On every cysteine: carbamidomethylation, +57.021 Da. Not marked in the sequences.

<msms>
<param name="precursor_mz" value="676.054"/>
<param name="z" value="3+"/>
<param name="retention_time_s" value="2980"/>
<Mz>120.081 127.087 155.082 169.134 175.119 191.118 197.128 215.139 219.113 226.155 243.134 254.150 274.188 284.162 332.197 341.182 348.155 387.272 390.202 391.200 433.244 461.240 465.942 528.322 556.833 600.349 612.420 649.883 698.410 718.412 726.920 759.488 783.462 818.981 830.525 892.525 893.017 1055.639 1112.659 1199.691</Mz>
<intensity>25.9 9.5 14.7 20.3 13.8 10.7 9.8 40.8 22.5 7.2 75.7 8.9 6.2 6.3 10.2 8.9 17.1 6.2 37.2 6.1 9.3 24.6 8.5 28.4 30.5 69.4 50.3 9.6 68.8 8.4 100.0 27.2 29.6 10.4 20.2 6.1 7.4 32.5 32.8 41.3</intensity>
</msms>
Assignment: LEFALGPVSGPQAFPKLVR
Conf.: secure, 99%
Modified residues: none; Molecular formula: C96H152N24O24; Share of listed intensity explained: 97%; Neutral mass: 2025.140 Da; Residues the ladder does not order: L1-E2, P11-Q12, P15-K16
Fragment matches: 175.119 (y1); 274.188 (y2); 387.272 (y3); 612.420 (y5); 759.488 (y6); 830.525 (y7); 1055.639 (y9); 528.322 (y9++); 1112.659 (y10); 556.833 (y10++); 1199.691 (y11); 600.349 (y11++); 649.883 (y12++); 698.410 (y13++); 726.920 (y14++); 783.462 (y15++); 818.981 (y16++); 243.134 (b2); 390.202 (b3); 461.240 (b4); 718.412 (y14-NH3++); 215.139 (a2); 433.244 (a4); 127.087 (internal-GP-CO); 155.082 (internal-GP); 169.134 (internal-PV-CO); 191.118 (internal-FA-CO); 197.128 (internal-PV); 219.113 (internal-FA); 226.155 (internal-PK); 254.150 (internal-GPV); 284.162 (internal-PVS); 332.197 (internal-FAL); 341.182 (internal-GPVS); 348.155 (internal-EFA); 120.081 (Imm-F)

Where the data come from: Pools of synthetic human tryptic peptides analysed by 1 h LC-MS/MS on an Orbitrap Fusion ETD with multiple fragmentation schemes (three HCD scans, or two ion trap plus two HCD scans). Experimental condition: run type: standard. How were the ions fragmented? By HCD. No biological sample was used; the peptides were synthesised.